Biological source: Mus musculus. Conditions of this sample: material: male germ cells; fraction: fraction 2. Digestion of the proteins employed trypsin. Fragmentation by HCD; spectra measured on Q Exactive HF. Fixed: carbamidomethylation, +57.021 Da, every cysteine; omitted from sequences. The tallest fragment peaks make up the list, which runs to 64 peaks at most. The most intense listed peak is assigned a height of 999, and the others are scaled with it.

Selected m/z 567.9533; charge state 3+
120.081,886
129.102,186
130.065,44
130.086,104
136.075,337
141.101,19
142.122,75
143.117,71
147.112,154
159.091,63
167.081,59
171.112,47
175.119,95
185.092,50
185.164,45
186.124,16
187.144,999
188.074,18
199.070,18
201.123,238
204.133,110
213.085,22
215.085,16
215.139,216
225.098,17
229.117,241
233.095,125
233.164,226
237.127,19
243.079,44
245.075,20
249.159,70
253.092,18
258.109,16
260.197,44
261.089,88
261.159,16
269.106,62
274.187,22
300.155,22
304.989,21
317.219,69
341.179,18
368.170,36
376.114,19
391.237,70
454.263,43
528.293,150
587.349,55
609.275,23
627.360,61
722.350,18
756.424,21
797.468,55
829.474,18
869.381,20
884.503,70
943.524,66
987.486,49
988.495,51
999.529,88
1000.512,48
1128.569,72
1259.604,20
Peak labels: y(1) = 147.112; y(2) = 260.197; y(3) = 391.237; y(4) = 528.293; y(5) = 627.360; y(7) = 797.468; y(8) = 884.503; y(9) = 999.529; y(10) = 1128.569; y(11) = 1259.604; b(2) = 215.139; y(1)-H2O = 129.102; y(1)-NH3 = 130.086; a(2) = 187.144; internal MEN[Deamidated] = 376.114
Putative peptide: TIVEMEN[Deamidated]SGLVHMLK (prob. 0.99)
Mods: deamidation on N7
Monoisotopic mass: 1700.8477 Da
Intensity explained: 38%
Bond coverage: 11 of 14
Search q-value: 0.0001
Measured neutral mass: 1700.838 Da